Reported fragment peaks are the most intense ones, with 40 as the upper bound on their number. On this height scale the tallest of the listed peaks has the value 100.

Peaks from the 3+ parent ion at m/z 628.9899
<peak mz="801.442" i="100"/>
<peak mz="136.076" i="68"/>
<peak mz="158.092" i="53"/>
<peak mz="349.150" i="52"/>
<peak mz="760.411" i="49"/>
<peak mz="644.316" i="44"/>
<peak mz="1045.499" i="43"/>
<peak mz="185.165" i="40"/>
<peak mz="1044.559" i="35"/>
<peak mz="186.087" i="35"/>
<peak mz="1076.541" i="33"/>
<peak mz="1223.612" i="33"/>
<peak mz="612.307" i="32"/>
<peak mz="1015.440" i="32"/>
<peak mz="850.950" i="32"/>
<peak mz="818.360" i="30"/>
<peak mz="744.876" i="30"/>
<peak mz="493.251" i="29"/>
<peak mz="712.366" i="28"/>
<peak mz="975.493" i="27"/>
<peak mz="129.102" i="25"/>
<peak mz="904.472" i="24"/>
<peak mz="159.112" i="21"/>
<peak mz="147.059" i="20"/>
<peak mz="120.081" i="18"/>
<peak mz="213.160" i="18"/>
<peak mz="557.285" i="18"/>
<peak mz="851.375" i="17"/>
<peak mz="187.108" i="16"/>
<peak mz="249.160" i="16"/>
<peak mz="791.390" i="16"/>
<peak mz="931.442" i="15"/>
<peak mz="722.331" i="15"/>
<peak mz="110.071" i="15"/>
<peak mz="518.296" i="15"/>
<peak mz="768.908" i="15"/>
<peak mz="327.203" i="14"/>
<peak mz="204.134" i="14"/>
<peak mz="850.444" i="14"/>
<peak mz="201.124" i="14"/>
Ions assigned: y2 +GK at 204.13, y5 +AKD at 518.30, y8 +PSV at 801.44, y9 +C(+71.04) at 975.49, y10 +T at 1076.54, y11 +F at 1223.61, y11 2+ at 612.31, y13 2+ +SI at 712.37, y14 2+ +I at 768.91, y15 2+ +Y at 850.44, b2 +NA at 186.09, b3 +Y at 349.15, y1-H2O at 129.10, y2-NH3 at 187.11, a2 at 158.09, internal IS at 201.12, F immonium at 120.08, Y immonium at 136.08
ID: NAYISIFTC(+71.04)PSVAKDGK (more likely than not)
Neutral mass: 1883.948 Da

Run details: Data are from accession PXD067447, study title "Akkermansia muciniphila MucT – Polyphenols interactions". The specimen is from Akkermansia muciniphila ATCC BAA-835. The sample: strain: MucT (ATCC BAA-835); material: cells; medium: basal medium; treatment: vehicle control; time: 12 h. Digestion enzyme: trypsin. Spectra were acquired by HCD fragmentation; the instrument was Orbitrap Exploris 480.